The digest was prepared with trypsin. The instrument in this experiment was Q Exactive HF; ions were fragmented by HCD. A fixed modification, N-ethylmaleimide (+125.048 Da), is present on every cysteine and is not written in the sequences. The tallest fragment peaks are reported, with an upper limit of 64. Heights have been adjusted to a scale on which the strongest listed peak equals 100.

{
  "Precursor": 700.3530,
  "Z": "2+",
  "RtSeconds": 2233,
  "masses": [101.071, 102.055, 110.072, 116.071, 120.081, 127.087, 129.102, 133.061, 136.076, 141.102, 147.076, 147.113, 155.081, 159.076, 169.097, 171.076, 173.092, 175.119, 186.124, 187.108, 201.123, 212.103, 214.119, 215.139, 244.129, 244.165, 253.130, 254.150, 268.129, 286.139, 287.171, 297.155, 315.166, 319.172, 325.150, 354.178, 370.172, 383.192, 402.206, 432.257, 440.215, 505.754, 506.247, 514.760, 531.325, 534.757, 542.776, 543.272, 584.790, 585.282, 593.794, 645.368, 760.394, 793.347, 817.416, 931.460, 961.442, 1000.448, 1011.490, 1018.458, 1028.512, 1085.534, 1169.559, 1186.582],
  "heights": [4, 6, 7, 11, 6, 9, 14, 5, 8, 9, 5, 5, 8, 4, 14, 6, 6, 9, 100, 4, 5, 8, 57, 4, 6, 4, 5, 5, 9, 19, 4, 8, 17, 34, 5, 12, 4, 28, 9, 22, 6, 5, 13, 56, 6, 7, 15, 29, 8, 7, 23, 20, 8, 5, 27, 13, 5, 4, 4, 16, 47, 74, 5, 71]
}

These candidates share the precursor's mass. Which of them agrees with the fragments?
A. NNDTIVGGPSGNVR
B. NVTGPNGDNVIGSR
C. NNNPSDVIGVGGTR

B
How many b and y ions does each candidate match? 1 for A, 16 for B and 1 for C.

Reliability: high, 99%
Labelled peaks:
* 127.087 = internal GP-CO
* 155.081 = internal GP
* 159.076 = internal TG
* 175.119 = y1
* 186.124 = a2
* 201.123 = internal VT
* 212.103 = internal PN
* 214.119 = b2
* 287.171 = a3
* 297.155 = b3-H2O
* 315.166 = b3
* 319.172 = y3
* 354.178 = b4-H2O
* 370.172 = internal TGPN
* 432.257 = y4
* 505.754 = y10-H2O++
* 506.247 = y10-NH3++
* 514.760 = y10++
* 531.325 = y5
* 534.757 = y11-NH3++
* 543.272 = y11++
* 584.790 = y12-H2O++
* 585.282 = y12-NH3++
* 593.794 = y12++
* 645.368 = y6
* 760.394 = y7
* 817.416 = y8
* 931.460 = y9
* 1011.490 = y10-NH3
* 1028.512 = y10
* 1085.534 = y11
* 1169.559 = y12-NH3
* 1186.582 = y12